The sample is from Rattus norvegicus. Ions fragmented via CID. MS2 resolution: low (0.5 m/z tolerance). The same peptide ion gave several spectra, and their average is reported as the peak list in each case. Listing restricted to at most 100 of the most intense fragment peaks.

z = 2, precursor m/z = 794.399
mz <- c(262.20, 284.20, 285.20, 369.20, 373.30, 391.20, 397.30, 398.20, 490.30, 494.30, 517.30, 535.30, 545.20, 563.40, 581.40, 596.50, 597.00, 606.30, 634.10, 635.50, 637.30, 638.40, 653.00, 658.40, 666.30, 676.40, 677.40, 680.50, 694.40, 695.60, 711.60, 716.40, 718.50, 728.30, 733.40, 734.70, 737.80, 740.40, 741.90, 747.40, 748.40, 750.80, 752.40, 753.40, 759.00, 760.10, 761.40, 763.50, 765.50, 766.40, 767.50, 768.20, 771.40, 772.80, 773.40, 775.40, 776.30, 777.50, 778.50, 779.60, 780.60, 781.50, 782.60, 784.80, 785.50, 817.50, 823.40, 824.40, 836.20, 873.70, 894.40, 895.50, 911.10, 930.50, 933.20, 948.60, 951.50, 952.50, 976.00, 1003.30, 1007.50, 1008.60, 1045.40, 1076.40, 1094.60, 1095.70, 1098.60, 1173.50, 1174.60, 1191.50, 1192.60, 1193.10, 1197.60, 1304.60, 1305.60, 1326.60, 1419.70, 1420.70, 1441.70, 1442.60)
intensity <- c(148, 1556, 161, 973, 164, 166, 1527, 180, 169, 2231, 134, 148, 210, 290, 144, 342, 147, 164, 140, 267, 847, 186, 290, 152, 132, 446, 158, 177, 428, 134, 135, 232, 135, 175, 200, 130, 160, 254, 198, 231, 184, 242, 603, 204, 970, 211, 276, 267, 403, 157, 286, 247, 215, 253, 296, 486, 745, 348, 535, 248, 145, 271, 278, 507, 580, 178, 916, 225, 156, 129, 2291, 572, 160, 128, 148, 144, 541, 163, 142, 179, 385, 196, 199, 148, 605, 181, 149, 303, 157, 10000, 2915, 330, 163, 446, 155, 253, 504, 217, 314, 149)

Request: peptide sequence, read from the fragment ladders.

The 2+ precursor at m/z 794.399 corresponds to a neutral mass of 1586.783 Da.

Reading the y ions from the C-terminus, with water plus a proton (19.018) as the start:
y 637.30: +618.28 = a gap that this step does not resolve
y 752.40: +115.10 = D
y 823.40: +71.00 = A
y 894.40: +71.00 = A
y 1007.50: +113.10 = L/I
y 1094.60: +87.10 = S
y 1191.50: +96.90 = P
y 1304.60: +113.10 = L/I
y 1419.70: +115.10 = D
Difference between MH+ and the last y ion: 168.09 = a gap that could be A + P

The b ladder begins at 1.007 (a proton) and is read from the N-terminus:
b 284.20: +283.19 = a gap that could be P + W
b 397.30: +113.10 = L/I
b 494.30: +97.00 = P
b 694.40: +200.10 = a gap that could be A + E, or C + P, or L/I + S, or T + V
b 765.50: +71.10 = A
b 951.50: +186.00 = a gap that could be W, or A + D, or E + G, or S + V
b 1326.60: +375.10 = a gap that this step does not resolve
b 1441.70: +115.10 = D
Beyond the last b ion, up to the whole peptide (MH+, less water): 128.08 = K/Q

Reading, N- to C-terminus: [168.09 Da]DLPSLAAD[375.10 Da]D(K/Q) (unresolved stretches are given as masses). L stands for leucine or isoleucine, which have the same mass.

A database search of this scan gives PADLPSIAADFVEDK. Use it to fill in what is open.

Gap 168.09 -> PA (168.090)
Gap 375.10 -> FVE (375.179)
Peptide mass: 1586.783 Da (calculated).

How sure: almost certain, 99%
Peak assignments: y11+ (1191.50); y11+ M+1 (1192.60); y8+ (894.40); b5+ (494.30); b3+ (284.20); b4+ (397.30); a4+ (369.20); y7+ (823.40); y5+ (637.30); y10+ (1094.60); y6+ (752.40); precursor-H2O++ (785.50); y8+ M+1 (895.50); b10+ (951.50); y13+ (1419.70); b7-H2O+ (676.40); y12+ (1304.60); b7+ (694.40); b8+ (765.50); y9+ (1007.50); y11++ (596.50); b14+ (1441.70); y11-H2O+ (1173.50); b6-H2O+ (563.40); y12++ (653.00); b13+ (1326.60); b8-H2O+ (747.40); y7+ M+1 (824.40); y13+ M+1 (1420.70); y6+ M+1 (753.40); y9+ M+1 (1008.60); y5+ M+1 (638.40); y10+ M+1 (1095.70); b4+ M+1 (398.20); b10+ M+1 (952.50); b7-H2O+ M+1 (677.40); b8+ M+1 (766.40); y12+ M+1 (1305.60); b14+ M+1 (1442.60); b7+ M+1 (695.60)